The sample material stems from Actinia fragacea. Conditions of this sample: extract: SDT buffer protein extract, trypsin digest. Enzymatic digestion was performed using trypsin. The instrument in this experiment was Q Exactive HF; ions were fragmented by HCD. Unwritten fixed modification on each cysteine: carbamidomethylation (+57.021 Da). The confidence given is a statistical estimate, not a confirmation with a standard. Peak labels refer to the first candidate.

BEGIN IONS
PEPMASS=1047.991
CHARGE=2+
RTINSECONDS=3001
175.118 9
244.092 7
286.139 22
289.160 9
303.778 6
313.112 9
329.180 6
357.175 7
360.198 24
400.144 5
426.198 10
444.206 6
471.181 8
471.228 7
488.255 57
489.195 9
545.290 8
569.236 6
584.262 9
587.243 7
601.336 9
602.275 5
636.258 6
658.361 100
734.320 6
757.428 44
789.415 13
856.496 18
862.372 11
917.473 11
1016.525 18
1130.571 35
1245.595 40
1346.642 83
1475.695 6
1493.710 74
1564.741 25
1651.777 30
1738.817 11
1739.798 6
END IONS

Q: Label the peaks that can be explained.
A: {"175.118": "y1", "289.160": "y2", "360.198": "y3", "488.255": "y4", "601.336": "y5", "658.361": "y6", "757.428": "y7", "856.496": "y8", "1016.525": "y9", "1130.571": "y10", "1245.595": "y11", "1346.642": "y12", "1493.710": "y13", "1564.741": "y14", "1651.777": "y15", "1738.817": "y16", "286.139": "b3", "357.175": "b4", "444.206": "b5", "602.275": "b7", "471.228": "y4-NH3", "1475.695": "y13-H2O", "426.198": "b5-H2O", "584.262": "b7-H2O", "329.180": "a4", "244.092": "int GDA"}

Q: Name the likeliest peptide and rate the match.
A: IGDASSAFTDNCVVGIQANR [firm, 99%]

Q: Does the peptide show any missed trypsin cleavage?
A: No, none.

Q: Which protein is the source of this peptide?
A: fumarate hydratase (LOC116294387, A0A6P8HN98, Actinia tenebrosa), residues 411 to 430.